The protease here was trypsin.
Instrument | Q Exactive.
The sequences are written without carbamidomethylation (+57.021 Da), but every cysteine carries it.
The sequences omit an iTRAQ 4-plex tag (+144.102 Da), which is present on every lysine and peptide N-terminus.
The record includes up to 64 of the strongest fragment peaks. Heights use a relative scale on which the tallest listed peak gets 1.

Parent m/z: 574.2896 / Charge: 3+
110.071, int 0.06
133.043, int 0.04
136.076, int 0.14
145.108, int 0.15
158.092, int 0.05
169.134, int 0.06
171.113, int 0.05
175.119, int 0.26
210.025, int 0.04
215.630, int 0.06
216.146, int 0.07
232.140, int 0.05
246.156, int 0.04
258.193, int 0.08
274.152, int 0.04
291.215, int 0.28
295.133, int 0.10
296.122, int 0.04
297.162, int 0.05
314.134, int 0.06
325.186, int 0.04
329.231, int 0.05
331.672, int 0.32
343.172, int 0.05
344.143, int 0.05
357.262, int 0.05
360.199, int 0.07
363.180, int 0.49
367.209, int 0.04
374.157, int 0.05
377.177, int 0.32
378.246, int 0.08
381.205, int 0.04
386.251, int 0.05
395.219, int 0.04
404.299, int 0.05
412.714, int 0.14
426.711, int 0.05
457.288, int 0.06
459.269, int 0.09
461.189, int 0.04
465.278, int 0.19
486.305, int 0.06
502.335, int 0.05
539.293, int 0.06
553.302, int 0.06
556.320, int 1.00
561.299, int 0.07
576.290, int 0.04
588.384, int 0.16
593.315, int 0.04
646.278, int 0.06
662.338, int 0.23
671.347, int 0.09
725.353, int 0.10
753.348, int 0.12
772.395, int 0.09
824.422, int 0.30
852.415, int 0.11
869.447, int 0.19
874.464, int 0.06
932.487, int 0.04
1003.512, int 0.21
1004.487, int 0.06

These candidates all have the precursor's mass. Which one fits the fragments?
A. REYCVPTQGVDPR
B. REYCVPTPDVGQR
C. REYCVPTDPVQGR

Pick C, REYCVPTDPVQGR. Count the b and y ions that match: 12 for A, 13 for B and 15 for C.

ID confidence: secure
Ion assignments: 556.320 (y5), 377.177 (b4²⁺), 824.422 (a5), 175.119 (y1), 869.447 (y8), 145.108 (tag ion), 136.076 (imm Y), 753.348 (b4), 852.415 (b5), 725.353 (a4), 772.395 (y7), 671.347 (y6), 459.269 (y4), 360.199 (y3), 314.134 (int. PTD), 539.293 (y5-NH3), 215.630 (b2²⁺), 426.711 (b5²⁺), 297.162 (b3²⁺), 232.140 (y2), 158.092 (y1-NH3), 343.172 (y3-NH3), 296.122 (int. PTD-H2O), 593.315 (b3), 133.043 (imm C(cam)), 576.290 (b3-NH3), 325.186 (int. PVQ)